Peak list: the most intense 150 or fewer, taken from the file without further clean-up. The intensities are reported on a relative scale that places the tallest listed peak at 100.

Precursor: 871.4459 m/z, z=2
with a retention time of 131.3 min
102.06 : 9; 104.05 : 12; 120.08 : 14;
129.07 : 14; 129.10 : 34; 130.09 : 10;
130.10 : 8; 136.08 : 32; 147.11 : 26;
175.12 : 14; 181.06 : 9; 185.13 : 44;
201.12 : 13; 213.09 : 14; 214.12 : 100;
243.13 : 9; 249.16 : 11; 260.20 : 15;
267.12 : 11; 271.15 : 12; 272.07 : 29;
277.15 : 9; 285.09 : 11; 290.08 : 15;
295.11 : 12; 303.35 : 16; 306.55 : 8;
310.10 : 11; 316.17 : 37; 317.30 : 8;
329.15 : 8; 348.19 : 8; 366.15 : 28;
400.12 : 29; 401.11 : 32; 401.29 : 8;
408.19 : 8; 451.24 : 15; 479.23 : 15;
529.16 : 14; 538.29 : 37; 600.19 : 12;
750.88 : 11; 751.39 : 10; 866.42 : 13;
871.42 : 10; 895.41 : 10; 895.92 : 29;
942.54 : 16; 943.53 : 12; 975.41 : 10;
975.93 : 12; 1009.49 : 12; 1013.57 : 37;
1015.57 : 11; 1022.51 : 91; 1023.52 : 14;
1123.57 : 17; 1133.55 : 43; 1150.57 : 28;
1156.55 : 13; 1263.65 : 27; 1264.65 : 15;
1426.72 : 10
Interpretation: LAMYLQGVDNVYDIK
Reliability: very high
Share of listed intensity explained: 47%; Protein match: Glycine--tRNA ligase alpha subunit (glyQ, B9L661); Residues whose order the peaks leave open: L1-A2, G7-V8, N10-V11, Y12-D13
Matched peaks: 147.11 -> y1, 260.20 -> y2, 538.29 -> y4, 751.39 -> y6, 866.42 -> y7, 1022.51 -> y9, 1150.57 -> y10, 1263.65 -> y11, 1426.72 -> y12, 185.13 -> b2, 316.17 -> b3, 479.23 -> b4, 129.10 -> y1-H2O, 130.09 -> y1-NH3, 1133.55 -> y10-NH3, 451.24 -> a4, 329.15 -> int VDN, 366.15 -> int AMY, 408.19 -> int MYL, 104.05 -> imm M, 136.08 -> imm Y, 130.10 -> y1-H2O 13C, 1023.52 -> y9 13C, 1264.65 -> y11 13C

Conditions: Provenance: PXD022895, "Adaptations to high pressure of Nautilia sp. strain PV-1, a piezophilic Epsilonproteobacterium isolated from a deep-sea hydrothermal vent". The origin of the sample is Nautilia sp. PV-1. The sample: strain: PV-1; material: cells; genome: NZ_CP026530. The sample was digested using trypsin. The peptides were measured on Q Exactive HF.